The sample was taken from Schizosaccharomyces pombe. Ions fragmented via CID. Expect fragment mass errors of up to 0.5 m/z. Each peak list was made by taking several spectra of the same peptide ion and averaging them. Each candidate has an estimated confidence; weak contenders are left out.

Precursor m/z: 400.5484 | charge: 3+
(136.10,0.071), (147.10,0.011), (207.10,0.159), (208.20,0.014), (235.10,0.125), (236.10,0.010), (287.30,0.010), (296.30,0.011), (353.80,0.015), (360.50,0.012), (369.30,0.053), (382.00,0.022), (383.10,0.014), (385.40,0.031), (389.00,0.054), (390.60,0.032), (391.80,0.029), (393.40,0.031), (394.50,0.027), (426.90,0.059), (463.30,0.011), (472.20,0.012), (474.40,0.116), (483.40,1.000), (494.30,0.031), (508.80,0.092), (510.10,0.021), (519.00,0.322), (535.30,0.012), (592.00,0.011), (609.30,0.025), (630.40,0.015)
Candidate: YALDKDTFVK
Confidence: secure, 99%
PTMs: none | Molecular formula: C56H86N12O17 | Backbone bonds with an ion: 7 of 9 | From protein: Non-selective voltage-gated ion channel (por1, Q9P544)
Assigned peaks:
- 393.40: y3
- 494.30: y4
- 609.30: y5
- 369.30: y6²⁺
- 426.90: y7²⁺
- 483.40: y8²⁺
- 519.00: y9²⁺
- 235.10: b2
- 474.40: y8-H2O²⁺
- 207.10: a2